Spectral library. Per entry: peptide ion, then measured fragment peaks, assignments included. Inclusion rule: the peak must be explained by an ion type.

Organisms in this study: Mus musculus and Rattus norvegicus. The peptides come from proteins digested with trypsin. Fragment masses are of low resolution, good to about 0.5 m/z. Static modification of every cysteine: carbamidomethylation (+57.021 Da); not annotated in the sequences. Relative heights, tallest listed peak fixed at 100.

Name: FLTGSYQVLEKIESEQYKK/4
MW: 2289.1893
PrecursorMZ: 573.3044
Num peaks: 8
233.08 4 a2
261.05 3 b2
641.52 2 y10++
643.90 11 y16+++
671.48 9 y17-H2O+++
677.53 100 y17+++
697.98 9 y11++
747.63 6 y12++
Assignment confidence: very high